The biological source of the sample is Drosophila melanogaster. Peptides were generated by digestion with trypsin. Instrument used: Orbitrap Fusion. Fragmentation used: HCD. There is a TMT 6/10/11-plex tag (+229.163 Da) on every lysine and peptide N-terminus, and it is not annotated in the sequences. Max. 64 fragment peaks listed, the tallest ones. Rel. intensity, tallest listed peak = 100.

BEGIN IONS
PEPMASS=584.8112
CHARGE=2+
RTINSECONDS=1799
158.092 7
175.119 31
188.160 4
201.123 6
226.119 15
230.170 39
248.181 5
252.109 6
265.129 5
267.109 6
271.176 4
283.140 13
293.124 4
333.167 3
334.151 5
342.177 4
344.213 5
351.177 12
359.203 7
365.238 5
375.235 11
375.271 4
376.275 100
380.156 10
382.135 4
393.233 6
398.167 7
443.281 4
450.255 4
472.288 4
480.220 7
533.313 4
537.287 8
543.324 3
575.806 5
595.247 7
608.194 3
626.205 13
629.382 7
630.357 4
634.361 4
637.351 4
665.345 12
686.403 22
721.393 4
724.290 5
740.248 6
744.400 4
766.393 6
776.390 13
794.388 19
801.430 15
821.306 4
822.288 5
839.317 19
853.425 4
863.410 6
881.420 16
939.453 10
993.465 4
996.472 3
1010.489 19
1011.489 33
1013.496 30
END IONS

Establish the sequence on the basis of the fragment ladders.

The 2+ precursor ion, m/z 584.8112, has neutral mass 1167.608 Da.

y series read C-terminus first; origin at water plus a proton (19.018):
y1 175.119: +156.101 = R
y3 375.235: +200.116 = a gap that may be L/I + S, or T + V (this step gives no order)
y? 776.390: +401.155 = residues not identified by this step
Difference between MH+ and the last y ion: 392.23 = Y with the terminal +229.16

b-ion series, N-terminus onward, starting at 1.007 (a proton):
b1 393.233: +392.226 = Y with the terminal +229.16
b2 450.255: +57.022 = G
b3 537.287: +87.032 = S
b4 665.345: +128.058 = Q
b5 794.388: +129.043 = E
b6 881.420: +87.032 = S
Delta (MH+ - H2O - last b): 269.18 = a gap that may be L/I + R (this step gives no order)

b 881.420 plus y 175.119 differs from the neutral mass plus two protons by 113.08 = L/I

The matching peptide is YGSQESLR; 1167.609 Da is its calculated mass. The ladders do not distinguish L from I.

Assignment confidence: confident
Interpreted peaks:
230.170: intact tag
175.119: y1
794.388: b5
881.420: b6
776.390: y7
665.345: b4
375.235: y3
537.287: b3
158.092: y1-NH3
766.393: a5
393.233: b1
863.410: b6-H2O
575.806: precursor-H2O++
365.238: a1
853.425: a6
450.255: b2
271.176: y2-NH3
637.351: a4
Looks chimeric with: TTTTSSTTNSALPSR (3+), giving y3 359.203, y4 472.288, b3 533.313, y5 543.324, y6 630.357, b4 634.361, b5 721.393, y7 744.400